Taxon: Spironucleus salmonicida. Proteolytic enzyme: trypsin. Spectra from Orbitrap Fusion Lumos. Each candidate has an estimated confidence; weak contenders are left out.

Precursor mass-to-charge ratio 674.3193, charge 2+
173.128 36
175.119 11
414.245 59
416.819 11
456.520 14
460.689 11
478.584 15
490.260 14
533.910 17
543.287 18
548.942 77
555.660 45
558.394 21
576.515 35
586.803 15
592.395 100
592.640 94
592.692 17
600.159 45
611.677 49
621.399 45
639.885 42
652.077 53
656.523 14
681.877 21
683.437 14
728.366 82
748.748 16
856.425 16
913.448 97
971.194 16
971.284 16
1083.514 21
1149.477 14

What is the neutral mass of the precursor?
It is 1346.624 Da, since (m/z − 1.00728) × 2 gives that value.

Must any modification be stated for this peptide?
Yes, the peptide is modified: oxidation on M4.

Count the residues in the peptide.
It contains 13 residues.

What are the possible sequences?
{"SISM(ox)GQGQEPAAR": 0.99}

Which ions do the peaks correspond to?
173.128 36 a(2)
175.119 11 y(1)
414.245 59 y(4)
416.819 11 unassigned
456.520 14 unassigned
460.689 11 unassigned
478.584 15 unassigned
490.260 14 unassigned
533.910 17 unassigned
543.287 18 y(5)
548.942 77 unassigned
555.660 45 unassigned
558.394 21 unassigned
576.515 35 unassigned
586.803 15 unassigned
592.395 100 unassigned
592.640 94 unassigned
592.692 17 unassigned
600.159 45 unassigned
611.677 49 unassigned
621.399 45 unassigned
639.885 42 unassigned
652.077 53 unassigned
656.523 14 unassigned
681.877 21 unassigned
683.437 14 unassigned
728.366 82 y(7)
748.748 16 unassigned
856.425 16 y(8)
913.448 97 y(9)
971.194 16 unassigned
971.284 16 unassigned
1083.514 21 y(11)-CH4SO
1149.477 14 unassigned